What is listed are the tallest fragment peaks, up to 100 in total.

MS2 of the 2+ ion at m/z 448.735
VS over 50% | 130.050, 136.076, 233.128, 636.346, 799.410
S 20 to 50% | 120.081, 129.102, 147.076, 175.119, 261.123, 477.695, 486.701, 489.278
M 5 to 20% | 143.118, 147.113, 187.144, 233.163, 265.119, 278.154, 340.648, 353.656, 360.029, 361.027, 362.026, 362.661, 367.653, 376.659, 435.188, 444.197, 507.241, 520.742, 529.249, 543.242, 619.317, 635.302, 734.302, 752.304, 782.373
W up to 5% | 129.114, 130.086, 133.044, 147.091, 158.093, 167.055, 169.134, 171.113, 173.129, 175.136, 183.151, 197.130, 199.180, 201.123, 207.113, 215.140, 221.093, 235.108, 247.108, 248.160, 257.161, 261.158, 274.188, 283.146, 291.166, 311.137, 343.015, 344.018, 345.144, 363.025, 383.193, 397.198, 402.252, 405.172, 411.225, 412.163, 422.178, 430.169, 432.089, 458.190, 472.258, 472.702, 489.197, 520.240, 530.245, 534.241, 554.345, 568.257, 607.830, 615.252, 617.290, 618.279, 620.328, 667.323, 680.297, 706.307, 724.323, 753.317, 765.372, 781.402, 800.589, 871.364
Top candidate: PYFSQVR [confident, 99%]
Modifications: none; Chemical formula: C42H61N11O11; Monoisotopic mass: 895.4552 Da; Share of listed intensity explained: 45%; Bond coverage: 5 of 6; Observed mass: 895.455 Da; Residues the ladder does not order: S4-Q5
Identified fragments: 120.081: Imm-F; 129.114: Imm-R; 136.076: Imm-Y; 158.093: y1-NH3; 175.119: y1; 207.113: internal FS-CO; 233.128: a2; 235.108: internal FS; 257.161: y2-NH3; 261.123: b2; 274.188: y2; 283.146: internal YF-CO; 311.137: internal YF; 489.278: y4; 619.317: y5-NH3; 636.346: y5; 781.402: y6-H2O; 799.410: y6

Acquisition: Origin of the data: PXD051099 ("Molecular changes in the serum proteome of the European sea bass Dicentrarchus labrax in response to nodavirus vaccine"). The sample derives from Dicentrarchus labrax. Recorded for this sample: material: blood serum. Digestion of the proteins employed trypsin. Source instrument: Orbitrap Exploris 480.